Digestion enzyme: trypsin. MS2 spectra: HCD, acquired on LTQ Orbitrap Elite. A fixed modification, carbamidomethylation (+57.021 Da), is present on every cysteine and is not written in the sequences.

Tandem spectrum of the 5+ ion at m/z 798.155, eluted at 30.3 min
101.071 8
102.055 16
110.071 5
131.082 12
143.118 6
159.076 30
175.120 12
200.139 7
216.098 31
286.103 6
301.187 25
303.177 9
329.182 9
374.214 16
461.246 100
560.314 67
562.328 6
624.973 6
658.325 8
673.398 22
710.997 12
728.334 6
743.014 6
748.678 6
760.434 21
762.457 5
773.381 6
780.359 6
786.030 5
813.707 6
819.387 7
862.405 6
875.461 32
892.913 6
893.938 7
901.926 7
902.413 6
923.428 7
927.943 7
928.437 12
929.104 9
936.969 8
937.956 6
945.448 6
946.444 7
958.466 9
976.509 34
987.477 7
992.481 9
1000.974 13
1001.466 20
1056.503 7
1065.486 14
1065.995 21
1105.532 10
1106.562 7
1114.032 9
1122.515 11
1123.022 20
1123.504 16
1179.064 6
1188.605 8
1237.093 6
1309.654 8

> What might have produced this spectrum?
TGGIGDSRPPSFHPHAGGGSQENLDNDT[Phospho]ETDSLVSAQR 0.95

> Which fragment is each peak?
immonium Q	101.071
immonium E	102.055
immonium H	110.071
a2	131.082
b2	159.076
y1	175.120
b3	216.098
a4	301.187
y2	303.177
b4	329.182
y3	374.214
y4	461.246
y5	560.314
b20^3	624.973
y6	673.398
b23^3	748.678
y7	760.434
y8	875.461
b20-H2O^2	927.943
b20-NH3^2	928.437
y9	976.509
b21^2	1000.974
b22-H2O^2	1056.503
b22^2	1065.486
b22^2 M+1	1065.995
b23^2	1122.515
b23^2 M+1	1123.022
b24^2	1179.064

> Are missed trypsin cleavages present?
None.

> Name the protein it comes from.
Segment polarity protein dishevelled homolog DVL-3 (DVL3, Q92997), residues 106 to 143.